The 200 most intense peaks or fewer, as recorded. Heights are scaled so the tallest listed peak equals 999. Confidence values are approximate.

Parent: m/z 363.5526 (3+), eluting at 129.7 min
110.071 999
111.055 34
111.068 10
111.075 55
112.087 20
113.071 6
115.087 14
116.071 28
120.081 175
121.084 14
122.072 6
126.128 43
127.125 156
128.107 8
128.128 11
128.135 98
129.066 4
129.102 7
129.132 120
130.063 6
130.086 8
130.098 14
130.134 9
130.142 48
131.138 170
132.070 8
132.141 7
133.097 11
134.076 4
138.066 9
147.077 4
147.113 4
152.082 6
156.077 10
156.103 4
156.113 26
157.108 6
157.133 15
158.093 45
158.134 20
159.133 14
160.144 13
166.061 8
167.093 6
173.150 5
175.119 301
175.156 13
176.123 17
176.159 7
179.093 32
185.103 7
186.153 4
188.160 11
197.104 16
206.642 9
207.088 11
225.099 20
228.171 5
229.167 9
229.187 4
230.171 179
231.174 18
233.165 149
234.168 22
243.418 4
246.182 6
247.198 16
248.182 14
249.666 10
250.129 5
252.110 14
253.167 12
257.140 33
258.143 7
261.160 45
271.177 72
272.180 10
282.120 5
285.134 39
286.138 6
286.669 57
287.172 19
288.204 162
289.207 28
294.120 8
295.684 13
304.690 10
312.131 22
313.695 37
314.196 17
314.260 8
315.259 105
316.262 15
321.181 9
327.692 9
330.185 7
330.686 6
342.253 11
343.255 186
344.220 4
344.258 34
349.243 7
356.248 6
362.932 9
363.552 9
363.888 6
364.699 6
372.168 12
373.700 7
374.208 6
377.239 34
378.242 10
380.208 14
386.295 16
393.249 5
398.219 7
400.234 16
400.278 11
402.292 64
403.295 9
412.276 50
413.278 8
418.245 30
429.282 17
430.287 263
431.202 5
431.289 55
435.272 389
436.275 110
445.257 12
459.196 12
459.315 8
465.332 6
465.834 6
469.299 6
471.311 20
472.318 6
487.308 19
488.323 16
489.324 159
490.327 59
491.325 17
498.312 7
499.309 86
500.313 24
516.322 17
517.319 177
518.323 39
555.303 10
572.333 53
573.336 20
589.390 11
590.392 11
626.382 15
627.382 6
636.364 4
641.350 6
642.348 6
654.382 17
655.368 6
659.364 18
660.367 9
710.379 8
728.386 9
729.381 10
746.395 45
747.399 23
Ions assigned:
* 175.119 = y1 +R
* 288.204 = y2 +I
* 435.272 = y3 +F
* 572.333 = y4 +H
* 286.669 = y4 2+
* 659.364 = y5 +S
* 330.185 = y5 2+
* 746.395 = y6 +S
* 373.700 = y6 2+
* 343.255 = b1 +(+229.16)-L
* 430.287 = b2 +S
* 517.319 = b3 +S
* 654.382 = b4 +H
* 327.692 = b4 2+
* 157.108 = y1-H2O
* 158.093 = y1-NH3
* 271.177 = y2-NH3
* 418.245 = y3-NH3
* 555.303 = y4-NH3
* 641.350 = y5-H2O
* 321.181 = y5-H2O 2+
* 728.386 = y6-H2O
* 412.276 = b2-H2O
* 499.309 = b3-H2O
* 636.364 = b4-H2O
* 315.259 = a1
* 402.292 = a2
* 489.324 = a3
* 626.382 = a4
* 363.552 = prec 3+
* 197.104 = internal-SH-CO
* 207.088 = internal-SH-H2O
* 225.099 = internal-SH
* 233.165 = internal-FI-CO
* 257.140 = internal-HF-CO
* 261.160 = internal-FI
* 285.134 = internal-HF
* 294.120 = internal-SSH-H2O
* 312.131 = internal-SSH
* 372.168 = internal-SHF
* 398.219 = internal-HFI
* 459.196 = internal-SSHF
* 110.071 = imm H
* 112.087 = imm R-NH3
* 120.081 = imm F
* 230.171 = cleaved tag
* 126.128 = reporter ion
* 127.125 = reporter ion
* 128.128 = reporter ion
* 128.135 = reporter ion
* 129.132 = reporter ion
* 130.134 = reporter ion
* 130.142 = reporter ion
* 131.138 = reporter ion
* 111.075 = imm H M+1
* 121.084 = imm F M+1
* 132.141 = reporter ion M+1
* 176.123 = y1 M+1
* 231.174 = cleaved tag M+1
* 234.168 = internal-FI-CO M+1
* 258.143 = internal-HF-CO M+1
* 272.180 = y2-NH3 M+1
* 286.138 = internal-HF M+1
* 287.172 = y4 2+ M+1
* 289.207 = y2 M+1
* 316.262 = a1 M+1
* 330.686 = y5 2+ M+1
* 344.258 = b1 M+1
* 363.888 = prec 3+ M+1
* 403.295 = a2 M+1
* 413.278 = b2-H2O M+1
* 431.289 = b2 M+1
* 436.275 = y3 M+1
* 490.327 = a3 M+1
* 491.325 = a3 M+2
* 500.313 = b3-H2O M+1
* 518.323 = b3 M+1
* 573.336 = y4 M+1
* 627.382 = a4 M+1
* 660.367 = y5 M+1
* 747.399 = y6 M+1
Top candidate: (+229.16)-LSSHFIR, probability 99%
Molecular formula: C47[13C]4H82N13[15N]O12
Calculated mass: 1087.6341 Da
Intensity explained: 85%
Bond coverage: 6 of 6
Species: Mus musculus
Residues the ladder does not order: none

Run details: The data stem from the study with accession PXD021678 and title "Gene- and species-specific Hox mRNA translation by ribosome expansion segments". The sample comes from Mus musculus. Enzymatic digestion was performed using trypsin. The instrument in this experiment was LTQ Orbitrap Elite; ions were fragmented by HCD.